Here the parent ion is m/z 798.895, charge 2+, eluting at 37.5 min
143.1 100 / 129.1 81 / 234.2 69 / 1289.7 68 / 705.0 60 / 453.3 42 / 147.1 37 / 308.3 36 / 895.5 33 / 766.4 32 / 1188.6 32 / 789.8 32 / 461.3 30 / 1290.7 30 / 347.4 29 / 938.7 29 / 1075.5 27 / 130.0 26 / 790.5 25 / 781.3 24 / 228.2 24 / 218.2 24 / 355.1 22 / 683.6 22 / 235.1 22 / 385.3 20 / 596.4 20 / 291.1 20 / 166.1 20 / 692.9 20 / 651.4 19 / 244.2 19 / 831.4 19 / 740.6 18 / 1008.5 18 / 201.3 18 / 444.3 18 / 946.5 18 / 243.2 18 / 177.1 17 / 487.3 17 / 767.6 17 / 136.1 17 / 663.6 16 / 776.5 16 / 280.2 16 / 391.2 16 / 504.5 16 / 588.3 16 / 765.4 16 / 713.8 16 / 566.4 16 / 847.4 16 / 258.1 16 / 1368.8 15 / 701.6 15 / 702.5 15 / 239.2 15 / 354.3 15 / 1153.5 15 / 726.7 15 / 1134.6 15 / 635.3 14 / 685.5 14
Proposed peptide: IH(cam)TLEDELQNEAK, probability 40% or (cam)-IHTLEDELQNEAK, probability 40%
The doubt is over which residue is modified.
Annotation, taking the likeliest candidate:
| m/z | ion |
|---|---|
| 129.1 | y1-H2O |
| 1289.7 | y11 |
| 147.1 | y1 |
| 308.3 | b2 |
| 895.5 | b7 |
| 766.4 | b6 |
| 1188.6 | y10 |
| 789.8 | precursor-H2O++ |
| 461.3 | y4 |
| 1290.7 | y11 isotope |
| 347.4 | y3 |
| 1075.5 | y9 |
| 218.2 | y2 |
| 651.4 | b5 |
| 831.4 | y7 |
| 1008.5 | b8 |
| 201.3 | y2-NH3 |
| 444.3 | y4-NH3 |
| 946.5 | y8 |
| 767.6 | b6 isotope |
| 280.2 | a2 |
| 391.2 | b3-H2O |
| 702.5 | y6 |

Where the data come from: organism=Exaiptasia diaphana. Experimental condition: material: host tissue fraction (symbionts removed). Digestion enzyme: trypsin. Spectra were acquired by HCD fragmentation; the instrument was Orbitrap Fusion Lumos. The fragment scans are low resolution (about ±0.5 m/z).